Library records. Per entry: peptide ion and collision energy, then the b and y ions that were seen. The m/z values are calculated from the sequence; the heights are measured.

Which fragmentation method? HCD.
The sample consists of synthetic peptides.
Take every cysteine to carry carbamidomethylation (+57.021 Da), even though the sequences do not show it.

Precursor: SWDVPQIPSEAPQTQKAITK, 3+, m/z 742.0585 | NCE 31
389.146 [100] [b3];
868.981 [61] [y16^2];
274.119 [46] [b2];
1398.759 [46] [y13];
699.883 [32] [y13^2];
1014.594 [18] [y9];
756.425 [15] [y14^2];
488.214 [7] [b4];
1085.631 [7] [y10];
248.160 [6] [y2];
507.801 [4] [y9^2];
918.515 [4] [y17^2];
1511.843 [4] [y14];
147.113 [4] [y1];
432.282 [3] [y4];
789.483 [3] [y7];
651.357 [3] [y12^2];
361.245 [2] [y3];
1301.706 [2] [y12];
820.454 [2] [y15^2];
560.377 [1] [y5];
543.319 [1] [y10^2]

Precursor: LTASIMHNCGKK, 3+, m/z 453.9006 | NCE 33
573.281 [100] [y10^2];
874.402 [75] [y7];
743.362 [75] [y6];
623.805 [74] [y11^2];
537.763 [72] [y9^2];
606.303 [51] [y5];
437.705 [40] [y7^2];
215.139 [29] [b2];
494.247 [29] [y8^2];
147.113 [29] [y1];
372.185 [21] [y6^2];
492.260 [18] [y4];
1074.518 [18] [y9];
607.294 [15] [b11^2];
987.486 [13] [y8];
332.229 [7] [y3];
373.208 [5] [b4];
617.333 [5] [b6];
275.208 [4] [y2];
543.247 [2] [b10^2];
1145.555 [1] [y10]

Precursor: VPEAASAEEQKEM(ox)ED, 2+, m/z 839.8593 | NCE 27
790.325 [100] [y14^2];
468.245 [33] [b5];
1211.473 [30] [y10];
397.208 [28] [b4];
773.341 [27] [b14^2];
326.171 [25] [b3];
197.128 [20] [b2];
667.260 [20] [y5];
708.819 [19] [b13^2];
1282.510 [18] [y11];
410.123 [17] [y3];
1053.404 [16] [y8];
795.319 [16] [y6];
1124.441 [16] [y9];
924.362 [14] [y7];
1353.547 [12] [y12];
755.357 [12] [b8];
555.277 [11] [b6];
626.314 [11] [b7];
1482.590 [9] [y13];
884.400 [8] [b9];
1012.458 [8] [b10];
635.302 [7] [b12^2];
1269.596 [7] [b12];
539.165 [6] [y4];
263.087 [6] [y2];
1140.553 [4] [b11];
1416.631 [2] [b13];
1579.643 [2] [y14];
606.240 [1] [y10^2];
641.759 [1] [y11^2];
134.045 [1] [y1];
570.780 [1] [b11^2]